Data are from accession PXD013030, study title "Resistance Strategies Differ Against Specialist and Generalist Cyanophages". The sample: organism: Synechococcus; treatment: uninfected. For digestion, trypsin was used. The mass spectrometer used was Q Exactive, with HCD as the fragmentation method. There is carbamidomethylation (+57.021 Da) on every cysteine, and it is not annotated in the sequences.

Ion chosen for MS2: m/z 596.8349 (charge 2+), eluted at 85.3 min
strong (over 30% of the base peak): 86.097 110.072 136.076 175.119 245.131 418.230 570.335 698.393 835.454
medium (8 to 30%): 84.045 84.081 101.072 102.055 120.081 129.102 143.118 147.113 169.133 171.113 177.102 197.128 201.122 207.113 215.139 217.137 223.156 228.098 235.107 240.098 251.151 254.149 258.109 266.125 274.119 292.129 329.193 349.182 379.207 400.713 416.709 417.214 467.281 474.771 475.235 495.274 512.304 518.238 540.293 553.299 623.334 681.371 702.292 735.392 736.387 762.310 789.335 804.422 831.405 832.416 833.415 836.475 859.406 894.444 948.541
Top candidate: IMIHQPLGGAR
Reliability: 0.99
Mass error: +0.5 ppm | Share of listed intensity explained: 55% | Measured neutral mass: 1191.655 Da | Order not fixed by the main ion series: P6-A10
Identified fragments: 84.045 = imm(Q-NH3) | 86.097 = imm(L/I) | 101.072 = imm(Q) | 110.072 = imm(H) | 143.118 = int. LG-CO | 171.113 = int. LG | 175.119 = y1 | 217.137 = a2 | 223.156 = int. IH-CO | 245.131 = b2 | 251.151 = int. IH | 266.125 = int. HQ | 379.207 = int. IHQ | 418.230 = y8^2 | 467.281 = a4 | 474.771 = y9^2 | 495.274 = b4 | 540.293 = y10^2 | 570.335 = y6 | 623.334 = b5 | 681.371 = y7-NH3 | 698.393 = y7 | 835.454 = y8 | 948.541 = y9